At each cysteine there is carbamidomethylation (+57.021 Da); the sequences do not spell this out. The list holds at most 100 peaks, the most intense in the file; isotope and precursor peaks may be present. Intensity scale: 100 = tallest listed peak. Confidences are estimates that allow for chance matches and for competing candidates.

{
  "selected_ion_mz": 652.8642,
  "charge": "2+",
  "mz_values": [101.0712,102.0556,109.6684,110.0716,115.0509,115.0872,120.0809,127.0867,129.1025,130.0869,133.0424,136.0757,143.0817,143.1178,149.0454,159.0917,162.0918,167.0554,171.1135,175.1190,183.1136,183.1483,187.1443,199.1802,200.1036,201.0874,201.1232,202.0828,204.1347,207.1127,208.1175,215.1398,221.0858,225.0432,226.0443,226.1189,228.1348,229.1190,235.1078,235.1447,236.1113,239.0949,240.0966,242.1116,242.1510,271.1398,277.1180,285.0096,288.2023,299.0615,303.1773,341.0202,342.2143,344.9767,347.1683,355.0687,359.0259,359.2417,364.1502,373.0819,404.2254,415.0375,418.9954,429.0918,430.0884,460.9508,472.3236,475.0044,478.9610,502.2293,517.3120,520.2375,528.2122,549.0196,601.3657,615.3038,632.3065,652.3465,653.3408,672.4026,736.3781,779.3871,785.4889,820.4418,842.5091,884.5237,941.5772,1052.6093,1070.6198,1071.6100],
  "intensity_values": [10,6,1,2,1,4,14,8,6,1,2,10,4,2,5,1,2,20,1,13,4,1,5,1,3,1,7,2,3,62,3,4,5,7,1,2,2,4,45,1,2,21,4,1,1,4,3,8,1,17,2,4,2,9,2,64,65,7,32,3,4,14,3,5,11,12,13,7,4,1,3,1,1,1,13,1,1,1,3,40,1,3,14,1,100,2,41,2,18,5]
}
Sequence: SFEVGLAEIAIR, probability 0.99
Modified residues: none
Error: +0.2 ppm
Intensity explained: 52%
Bond coverage: 10 of 11
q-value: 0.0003
Stretches of unproven order: S1-F2
Explained peaks: {"102.06": "imm(E)", "120.08": "imm(F)", "143.12": "internal-GL-CO", "171.11": "internal-GL", "175.12": "y1", "201.09": "internal-AE", "201.12": "internal-EV-CO", "207.11": "a2", "208.12": "a2 isotope", "229.12": "internal-EV", "235.11": "b2", "236.11": "b2 isotope", "242.15": "internal-GLA", "277.12": "internal-FE", "288.20": "y2", "342.21": "y3-NH3", "359.24": "y3", "364.15": "b3", "472.32": "y4", "502.23": "b5-H2O", "520.24": "b5", "601.37": "y5", "672.40": "y6", "785.49": "y7", "842.51": "y8", "941.58": "y9", "1052.61": "y10-H2O", "1070.62": "y10"}

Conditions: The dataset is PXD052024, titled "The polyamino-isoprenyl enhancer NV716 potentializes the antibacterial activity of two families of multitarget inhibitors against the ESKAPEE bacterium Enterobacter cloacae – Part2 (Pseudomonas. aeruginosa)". The specimen is from Pseudomonas aeruginosa BWHPSA046. Experimental condition: strain: PAO1; material: total cell lysate; extract: streptavidin enrichment of desthiobiotin-clicked proteins. Protease: trypsin. For these measurements the instrument was Q Exactive Plus. The software merged each recognised isotope cluster into one peak at charge 1.